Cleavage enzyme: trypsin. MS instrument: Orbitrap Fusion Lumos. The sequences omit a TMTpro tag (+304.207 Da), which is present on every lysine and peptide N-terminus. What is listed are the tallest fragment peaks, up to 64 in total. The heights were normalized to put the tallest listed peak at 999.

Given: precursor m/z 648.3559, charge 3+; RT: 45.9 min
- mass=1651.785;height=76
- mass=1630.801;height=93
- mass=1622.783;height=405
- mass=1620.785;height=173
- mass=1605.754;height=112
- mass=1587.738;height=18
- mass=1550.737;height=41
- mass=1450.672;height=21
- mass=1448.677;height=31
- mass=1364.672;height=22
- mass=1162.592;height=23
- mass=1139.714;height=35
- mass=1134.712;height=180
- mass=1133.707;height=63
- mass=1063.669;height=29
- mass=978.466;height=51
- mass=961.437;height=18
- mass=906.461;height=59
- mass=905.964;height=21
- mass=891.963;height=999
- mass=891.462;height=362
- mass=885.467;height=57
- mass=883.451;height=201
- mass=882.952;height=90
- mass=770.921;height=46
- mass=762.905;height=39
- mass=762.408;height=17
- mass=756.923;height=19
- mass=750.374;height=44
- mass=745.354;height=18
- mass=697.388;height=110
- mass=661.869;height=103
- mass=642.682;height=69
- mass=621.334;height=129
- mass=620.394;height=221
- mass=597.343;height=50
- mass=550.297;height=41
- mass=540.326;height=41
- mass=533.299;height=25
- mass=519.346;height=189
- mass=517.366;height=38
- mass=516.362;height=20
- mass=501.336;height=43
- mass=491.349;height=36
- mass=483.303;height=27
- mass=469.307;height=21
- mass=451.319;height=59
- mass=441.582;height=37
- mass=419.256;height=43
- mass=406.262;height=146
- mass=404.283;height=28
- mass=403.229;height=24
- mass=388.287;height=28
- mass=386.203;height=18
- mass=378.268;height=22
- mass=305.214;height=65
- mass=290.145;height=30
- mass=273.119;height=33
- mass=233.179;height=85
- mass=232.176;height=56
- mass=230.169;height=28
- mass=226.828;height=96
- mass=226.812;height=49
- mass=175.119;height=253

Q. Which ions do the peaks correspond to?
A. 175.119: y1 | 621.334: y5 | 697.388: b7++ | 661.869: b6++ | 642.682: precursor-NH3+++ | 305.214: intact tag | 978.466: y8 | 597.343: b5++ | 770.921: b8++ | 750.374: y6 | 419.256: b1 | 540.326: b4++ | 550.297: y4 | 762.905: y10++ | 273.119: y2-NH3 | 290.145: y2 | 483.303: b3++ | 533.299: b2 | 403.229: y3 | 961.437: y8-NH3 | 386.203: y3-NH3 | 762.408: b8-NH3++

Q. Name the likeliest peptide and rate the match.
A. NNKNNEAFLDR [99%]

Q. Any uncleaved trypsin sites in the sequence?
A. 1 skipped, after K3.

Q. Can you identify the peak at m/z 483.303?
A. Peak at m/z 483.303, assigned b3++: the first 3 residues (NNK), charge 2+.